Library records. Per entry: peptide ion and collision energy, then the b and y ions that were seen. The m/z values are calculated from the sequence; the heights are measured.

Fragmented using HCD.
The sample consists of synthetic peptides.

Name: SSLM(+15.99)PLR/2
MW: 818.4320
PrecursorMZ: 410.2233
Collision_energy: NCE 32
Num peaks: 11
175.071 12 b2+
175.119 29 y1+
266.649 5 y4++
288.155 9 b3+
288.203 2 y2+
323.191 3 y5++
385.256 100 y3+
435.191 2 b4+
532.291 37 y4+
645.375 14 y5+
732.407 2 y6+

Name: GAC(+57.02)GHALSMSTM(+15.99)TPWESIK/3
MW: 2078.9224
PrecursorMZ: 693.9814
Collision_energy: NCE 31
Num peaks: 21
129.066 3 b2+
147.113 26 y1+
260.197 5 y2+
289.096 3 b3+
347.229 21 y3+
380.205 24 y6++
430.729 4 y7++
476.271 15 y4+
483.177 8 b5+
554.214 22 b6+
662.351 20 y5+
667.298 30 b7+
754.330 37 b8+
759.404 100 y6+
860.451 51 y7+
867.358 19 b16++
885.371 21 b9+
972.403 11 b10+
1007.487 17 y8+
1073.450 9 b11+
1108.534 10 y9+

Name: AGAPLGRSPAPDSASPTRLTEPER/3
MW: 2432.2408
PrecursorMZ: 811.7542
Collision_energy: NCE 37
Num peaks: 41
129.066 11 b2+
175.119 73 y1+
200.103 7 b3+
297.156 7 b4+
304.162 2 y2+
401.214 68 y3+
410.240 3 b5+
439.746 1 b10++
450.749 2 y7++
467.261 1 b6+
530.257 4 y4+
545.786 1 b12++
549.799 6 y9++
589.302 3 b13++
593.315 3 y10++
623.362 11 b7+
624.820 1 b14++
628.833 2 y11++
631.305 10 y5+
672.349 100 y12++
710.394 6 b8+
729.863 1 y13++
744.389 12 y6+
778.389 10 y14++
807.447 2 b9+
813.908 3 y15++
845.437 4 b18++
862.434 23 y16++
878.484 15 b10+
901.979 1 b19++
905.950 20 y17++
952.503 2 b20++
1012.511 1 y19++
1017.024 27 b21++
1065.551 3 b22++
1090.564 42 b12+
1117.580 3 y21++
1130.072 14 b23++
1177.596 2 b13+
1248.633 2 b14+
1335.665 4 b15+